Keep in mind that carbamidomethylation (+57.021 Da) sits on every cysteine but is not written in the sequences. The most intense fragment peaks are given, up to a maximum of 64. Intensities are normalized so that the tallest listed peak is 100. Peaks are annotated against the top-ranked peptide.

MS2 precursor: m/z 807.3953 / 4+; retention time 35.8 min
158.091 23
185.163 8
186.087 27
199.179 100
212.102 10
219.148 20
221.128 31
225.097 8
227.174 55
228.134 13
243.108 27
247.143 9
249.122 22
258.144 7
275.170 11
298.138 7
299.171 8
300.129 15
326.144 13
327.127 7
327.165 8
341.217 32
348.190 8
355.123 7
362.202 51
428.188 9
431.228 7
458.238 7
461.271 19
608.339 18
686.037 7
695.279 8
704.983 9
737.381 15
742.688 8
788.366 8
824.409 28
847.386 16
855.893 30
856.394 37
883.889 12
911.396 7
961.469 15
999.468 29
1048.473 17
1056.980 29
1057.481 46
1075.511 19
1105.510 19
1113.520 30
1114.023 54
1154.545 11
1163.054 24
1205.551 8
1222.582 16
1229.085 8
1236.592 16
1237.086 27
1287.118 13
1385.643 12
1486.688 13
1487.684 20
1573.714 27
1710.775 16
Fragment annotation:
ion	m/z
y2 +QK	275.17
y3 +S	362.20
y4 +V	461.27
y5 +F	608.34
y6 +E	737.38
y7 +S	824.41
y8 +H	961.47
y9 +N	1075.51
y10 +F	1222.58
y11 +Y	1385.64
y12 +T	1486.69
y13 +S	1573.71
y14 +H	1710.78
y14²⁺	855.89
y17²⁺ +STV	999.47
y18²⁺ +D	1056.98
y18³⁺	704.98
y19²⁺ +I	1113.52
y19³⁺	742.69
y20²⁺ +V	1163.05
y21²⁺ +F	1236.59
y22²⁺ +T	1287.12
b2 +LL	227.17
b3 +N	341.22
y2-NH3	258.14
y10-NH3	1205.55
y14-NH3²⁺	847.39
y18-NH3²⁺	1048.47
y20-NH3²⁺	1154.55
b22-NH3²⁺	1237.09
a2	199.18
int. NA-CO	158.09
int. NA	186.09
int. FV-CO	219.15
int. TF-CO	221.13
int. HS	225.10
int. LN	228.13
int. NQ	243.11
int. FV	247.14
int. TF	249.12
int. LNA	299.17
int. NAN	300.13
int. HST	326.14
int. TFV	348.19
int. NANQ	428.19
y14²⁺ M+1	856.39
y18²⁺ M+1	1057.48
y19²⁺ M+1	1114.02
y12 M+1	1487.68
Possible identities:
* LLNANQTFVIDSTVHSTYFNHSEFVSQK, probability 99%
Mods: none
Error: -6.5 ppm
Bond coverage: 21 of 27
Neutral mass: 3225.552 Da
Order not fixed by the main ion series: A4-Q6, S12-V14, Q27-K28

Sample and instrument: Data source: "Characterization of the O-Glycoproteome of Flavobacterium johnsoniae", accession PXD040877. organism=Flavobacterium johnsoniae UW101. Cleavage enzyme: trypsin. Data were collected on Orbitrap Fusion Lumos.